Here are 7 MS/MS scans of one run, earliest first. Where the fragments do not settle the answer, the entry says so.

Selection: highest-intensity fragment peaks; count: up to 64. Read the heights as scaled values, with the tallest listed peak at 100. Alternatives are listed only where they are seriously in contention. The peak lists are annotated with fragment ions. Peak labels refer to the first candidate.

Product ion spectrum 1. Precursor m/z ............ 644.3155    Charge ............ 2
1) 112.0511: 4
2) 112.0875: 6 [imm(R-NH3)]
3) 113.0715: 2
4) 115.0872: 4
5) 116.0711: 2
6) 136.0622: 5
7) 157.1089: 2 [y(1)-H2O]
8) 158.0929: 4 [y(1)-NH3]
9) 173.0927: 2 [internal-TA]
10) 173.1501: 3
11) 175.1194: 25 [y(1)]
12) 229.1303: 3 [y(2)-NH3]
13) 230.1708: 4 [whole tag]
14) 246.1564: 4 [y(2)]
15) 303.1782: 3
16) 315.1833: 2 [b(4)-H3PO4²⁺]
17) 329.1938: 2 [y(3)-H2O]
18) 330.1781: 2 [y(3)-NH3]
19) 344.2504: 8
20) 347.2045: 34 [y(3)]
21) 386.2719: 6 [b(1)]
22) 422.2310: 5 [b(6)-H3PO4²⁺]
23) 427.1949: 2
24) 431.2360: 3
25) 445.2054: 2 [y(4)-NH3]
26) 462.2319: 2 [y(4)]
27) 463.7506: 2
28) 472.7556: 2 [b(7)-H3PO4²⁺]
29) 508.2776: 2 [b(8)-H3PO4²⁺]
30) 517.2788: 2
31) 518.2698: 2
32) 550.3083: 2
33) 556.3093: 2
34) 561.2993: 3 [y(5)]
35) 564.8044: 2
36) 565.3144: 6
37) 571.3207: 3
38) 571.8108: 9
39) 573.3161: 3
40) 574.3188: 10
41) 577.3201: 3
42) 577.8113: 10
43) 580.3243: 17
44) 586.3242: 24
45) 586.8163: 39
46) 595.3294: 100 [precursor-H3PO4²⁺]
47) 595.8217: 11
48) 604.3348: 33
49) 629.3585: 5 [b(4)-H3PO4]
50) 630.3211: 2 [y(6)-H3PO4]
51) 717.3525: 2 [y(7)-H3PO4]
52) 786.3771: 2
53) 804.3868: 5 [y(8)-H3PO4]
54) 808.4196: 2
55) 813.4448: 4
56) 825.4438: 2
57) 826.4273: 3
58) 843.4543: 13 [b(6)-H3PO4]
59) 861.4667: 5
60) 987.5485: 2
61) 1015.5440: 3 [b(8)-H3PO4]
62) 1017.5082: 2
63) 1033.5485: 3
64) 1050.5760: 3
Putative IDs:
#1 [TMT6plex]-RSSS[Phospho]VDTAR | 85%
#2 [TMT6plex]-RSS[Phospho]SVDTAR | 10%
Molecular formula: C45[13C]4H88N16[15N]O21P | Intensity explained: 49% | Backbone bonds with an ion: 6 of 8 | Order not shown by the fragments: S2-S4

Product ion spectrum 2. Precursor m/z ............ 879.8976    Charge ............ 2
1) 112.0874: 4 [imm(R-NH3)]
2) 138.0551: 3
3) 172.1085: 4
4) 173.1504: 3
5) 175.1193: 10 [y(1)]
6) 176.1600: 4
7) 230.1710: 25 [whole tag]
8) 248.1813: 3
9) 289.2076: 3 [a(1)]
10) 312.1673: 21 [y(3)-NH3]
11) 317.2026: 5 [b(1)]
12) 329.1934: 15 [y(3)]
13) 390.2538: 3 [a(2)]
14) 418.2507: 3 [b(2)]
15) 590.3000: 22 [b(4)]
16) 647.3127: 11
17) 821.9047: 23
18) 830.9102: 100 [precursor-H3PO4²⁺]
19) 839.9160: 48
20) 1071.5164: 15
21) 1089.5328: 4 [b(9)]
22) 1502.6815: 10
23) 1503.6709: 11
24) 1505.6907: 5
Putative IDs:
#1 [TMT6plex]-STGDSQNLGSSS[Phospho]PGR | 65%
#2 [TMT6plex]-STGDSQNLGS[Phospho]SSPGR | 15%
#3 [TMT6plex]-STGDSQNLGSS[Phospho]SPGR | 10%

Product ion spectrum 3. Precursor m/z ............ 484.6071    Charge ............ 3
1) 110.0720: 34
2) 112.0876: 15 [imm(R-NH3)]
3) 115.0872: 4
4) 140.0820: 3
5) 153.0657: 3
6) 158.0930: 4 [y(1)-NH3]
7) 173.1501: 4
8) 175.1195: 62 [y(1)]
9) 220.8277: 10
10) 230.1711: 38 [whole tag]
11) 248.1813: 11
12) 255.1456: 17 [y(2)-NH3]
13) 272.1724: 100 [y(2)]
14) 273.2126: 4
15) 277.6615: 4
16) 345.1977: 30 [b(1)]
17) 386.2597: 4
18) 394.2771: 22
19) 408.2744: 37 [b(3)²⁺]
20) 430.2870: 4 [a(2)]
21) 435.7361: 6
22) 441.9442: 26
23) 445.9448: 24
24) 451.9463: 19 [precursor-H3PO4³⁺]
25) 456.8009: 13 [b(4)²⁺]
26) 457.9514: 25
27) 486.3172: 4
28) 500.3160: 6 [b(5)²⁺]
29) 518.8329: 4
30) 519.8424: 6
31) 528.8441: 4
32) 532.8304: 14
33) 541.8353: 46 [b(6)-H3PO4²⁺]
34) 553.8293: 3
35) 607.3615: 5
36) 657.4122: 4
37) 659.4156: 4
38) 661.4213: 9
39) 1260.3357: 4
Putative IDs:
#1 [TMT6plex]-DLK[TMT6plex]PST[Phospho]PR | 99%
Molecular formula: C55[13C]8H109N14[15N]2O20P | Intensity explained: 61% | Backbone bonds with an ion: 6 of 7 | Order not shown by the fragments: L2-K3

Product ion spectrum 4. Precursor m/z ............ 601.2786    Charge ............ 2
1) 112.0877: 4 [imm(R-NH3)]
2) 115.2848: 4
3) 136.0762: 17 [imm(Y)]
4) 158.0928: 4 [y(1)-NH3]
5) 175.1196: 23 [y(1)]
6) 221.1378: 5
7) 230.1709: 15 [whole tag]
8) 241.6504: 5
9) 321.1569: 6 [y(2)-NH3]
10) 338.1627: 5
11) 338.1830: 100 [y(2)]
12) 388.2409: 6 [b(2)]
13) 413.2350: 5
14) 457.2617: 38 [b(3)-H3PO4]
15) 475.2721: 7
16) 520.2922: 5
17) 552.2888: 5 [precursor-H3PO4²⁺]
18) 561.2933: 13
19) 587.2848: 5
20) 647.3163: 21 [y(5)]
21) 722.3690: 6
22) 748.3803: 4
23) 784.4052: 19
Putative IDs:
#1 [TMT6plex]-GTS[Phospho]PPDYR | 98%
Molecular formula: C46[13C]4H78N12[15N]O19P | Intensity explained: 74% | Backbone bonds with an ion: 4 of 7 | Order not shown by the fragments: G1-T2, P4-D6

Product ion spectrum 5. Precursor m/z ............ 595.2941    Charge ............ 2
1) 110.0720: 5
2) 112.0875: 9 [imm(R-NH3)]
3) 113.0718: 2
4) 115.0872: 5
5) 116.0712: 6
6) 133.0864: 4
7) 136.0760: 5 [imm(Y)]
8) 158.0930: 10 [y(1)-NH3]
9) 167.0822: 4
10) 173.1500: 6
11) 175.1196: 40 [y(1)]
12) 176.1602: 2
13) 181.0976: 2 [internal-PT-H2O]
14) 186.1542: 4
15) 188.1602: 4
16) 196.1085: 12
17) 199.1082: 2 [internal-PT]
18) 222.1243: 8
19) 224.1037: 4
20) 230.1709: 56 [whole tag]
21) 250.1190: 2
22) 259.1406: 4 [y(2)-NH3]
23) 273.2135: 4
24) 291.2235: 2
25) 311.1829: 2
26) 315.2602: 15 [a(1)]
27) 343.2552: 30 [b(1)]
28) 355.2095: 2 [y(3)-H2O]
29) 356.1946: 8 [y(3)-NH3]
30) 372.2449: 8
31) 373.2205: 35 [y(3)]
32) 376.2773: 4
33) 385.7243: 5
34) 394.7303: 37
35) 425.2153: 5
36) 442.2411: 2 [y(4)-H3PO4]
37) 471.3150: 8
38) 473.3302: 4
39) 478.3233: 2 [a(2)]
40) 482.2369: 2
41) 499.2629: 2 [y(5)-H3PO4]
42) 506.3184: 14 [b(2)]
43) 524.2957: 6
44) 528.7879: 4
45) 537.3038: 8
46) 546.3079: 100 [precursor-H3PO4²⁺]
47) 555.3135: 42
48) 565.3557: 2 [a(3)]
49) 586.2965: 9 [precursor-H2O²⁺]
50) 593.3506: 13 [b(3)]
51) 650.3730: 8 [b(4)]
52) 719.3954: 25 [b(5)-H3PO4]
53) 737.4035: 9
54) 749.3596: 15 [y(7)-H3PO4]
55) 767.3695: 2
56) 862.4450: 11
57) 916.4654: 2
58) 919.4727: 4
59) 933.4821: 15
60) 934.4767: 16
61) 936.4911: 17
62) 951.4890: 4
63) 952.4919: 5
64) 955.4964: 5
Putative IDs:
#1 [TMT6plex]-LYSGS[Phospho]PTR | 99%
Molecular formula: C46[13C]4H82N12[15N]O18P | Intensity explained: 58% | Backbone bonds with an ion: 6 of 7 | Order not shown by the fragments: P6-T7

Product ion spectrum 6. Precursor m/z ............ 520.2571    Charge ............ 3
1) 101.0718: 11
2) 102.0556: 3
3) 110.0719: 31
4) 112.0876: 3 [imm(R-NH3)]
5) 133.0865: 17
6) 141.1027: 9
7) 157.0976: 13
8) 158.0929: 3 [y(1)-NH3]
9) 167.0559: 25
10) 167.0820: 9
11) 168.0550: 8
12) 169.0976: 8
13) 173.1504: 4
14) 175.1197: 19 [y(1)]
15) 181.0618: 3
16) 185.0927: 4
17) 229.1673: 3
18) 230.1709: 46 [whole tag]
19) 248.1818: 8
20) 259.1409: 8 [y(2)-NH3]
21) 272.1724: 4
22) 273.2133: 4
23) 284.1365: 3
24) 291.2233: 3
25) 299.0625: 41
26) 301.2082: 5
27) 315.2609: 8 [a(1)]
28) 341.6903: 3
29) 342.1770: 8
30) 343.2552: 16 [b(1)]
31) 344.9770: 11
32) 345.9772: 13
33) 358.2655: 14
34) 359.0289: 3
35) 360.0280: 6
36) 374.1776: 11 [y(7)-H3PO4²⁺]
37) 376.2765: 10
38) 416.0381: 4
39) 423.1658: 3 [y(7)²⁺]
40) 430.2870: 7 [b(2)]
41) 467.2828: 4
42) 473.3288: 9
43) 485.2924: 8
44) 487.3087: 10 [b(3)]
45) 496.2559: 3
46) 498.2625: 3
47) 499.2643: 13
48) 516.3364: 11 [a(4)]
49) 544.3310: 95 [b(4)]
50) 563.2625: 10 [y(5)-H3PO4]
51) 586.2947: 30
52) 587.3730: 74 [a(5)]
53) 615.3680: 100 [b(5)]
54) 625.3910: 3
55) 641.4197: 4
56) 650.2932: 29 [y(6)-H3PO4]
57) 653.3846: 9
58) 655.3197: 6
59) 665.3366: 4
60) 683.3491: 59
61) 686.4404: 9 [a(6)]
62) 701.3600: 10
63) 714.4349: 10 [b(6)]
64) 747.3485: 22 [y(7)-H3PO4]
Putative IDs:
#1 [TMT6plex]-LSGGAVPSAS[Phospho]M[Oxidation]TR | 65%
#2 [TMT6plex]-LSGGAVPS[Phospho]ASM[Oxidation]TR | 25%
#3 [TMT6plex]-LSGGAVPSASM[Oxidation]T[Phospho]R | 5%

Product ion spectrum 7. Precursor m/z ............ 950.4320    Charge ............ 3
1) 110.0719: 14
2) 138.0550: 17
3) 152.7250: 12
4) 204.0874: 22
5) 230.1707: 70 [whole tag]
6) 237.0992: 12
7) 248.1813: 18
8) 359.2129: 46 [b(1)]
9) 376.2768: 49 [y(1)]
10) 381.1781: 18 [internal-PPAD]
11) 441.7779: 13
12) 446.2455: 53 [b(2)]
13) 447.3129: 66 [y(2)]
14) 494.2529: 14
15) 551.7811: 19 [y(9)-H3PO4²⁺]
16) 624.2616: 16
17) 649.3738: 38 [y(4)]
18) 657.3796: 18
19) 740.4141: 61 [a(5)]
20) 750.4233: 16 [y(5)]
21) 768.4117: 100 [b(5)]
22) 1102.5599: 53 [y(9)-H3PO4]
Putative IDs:
#1 [TMT6plex]-ESPPQPPADDGAEEPGS[Phospho]ETSDAK[TMT6plex] | 90%
Molecular formula: C110[13C]8H184N27[15N]2O50P | Intensity explained: 79% | Backbone bonds with an ion: 7 of 22 | Order not shown by the fragments: P3-Q5, P6-E18, S20-D21

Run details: Source organism: Mus musculus. Phosphoproteomics of mouse models of neurodegeneration (CK-p25, 5XFAD, Tau P301S) in hippocampus and cortex, compared with wild-type or control mice. TMT-multiplexed peptides were enriched for phosphotyrosine, MAPK/CDK substrate motifs or global phosphopeptides. Experimental condition: method: TMT labelled, phosphopeptide enrichment, LC-MS/MS. Digested with trypsin. Peptides were fragmented with HCD.